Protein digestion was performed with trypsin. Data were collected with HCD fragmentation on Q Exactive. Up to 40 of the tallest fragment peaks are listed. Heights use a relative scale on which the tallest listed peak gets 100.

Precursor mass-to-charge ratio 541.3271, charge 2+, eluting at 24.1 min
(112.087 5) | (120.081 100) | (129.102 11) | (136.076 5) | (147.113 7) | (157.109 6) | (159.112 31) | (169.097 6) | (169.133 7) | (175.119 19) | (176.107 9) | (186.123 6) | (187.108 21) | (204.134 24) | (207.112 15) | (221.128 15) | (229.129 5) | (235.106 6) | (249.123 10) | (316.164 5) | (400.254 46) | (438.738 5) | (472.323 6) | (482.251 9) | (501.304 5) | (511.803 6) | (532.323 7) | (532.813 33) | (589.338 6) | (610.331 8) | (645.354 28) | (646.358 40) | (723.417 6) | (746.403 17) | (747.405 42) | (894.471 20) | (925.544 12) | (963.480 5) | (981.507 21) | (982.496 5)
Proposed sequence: RPNIEIIAR
Conf.: very strong
Also possible: none found
Modified residues: none
Molecular formula: C47H84N16O13
Monoisotopic mass: 1080.6404 Da
Explained intensity: 17%
Backbone bonds with an ion: 4 of 8
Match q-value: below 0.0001
Precursor neutral mass: 1080.640 Da
Ion assignments:
ion	m/z
y1	175.119
y4	472.323
y8	925.544
b5	610.331
b6	723.417
y1-H2O	157.109
y2-NH3	229.129
precursor-H2O++	532.323
precursor-NH3++	532.813
imm R-NH3	112.087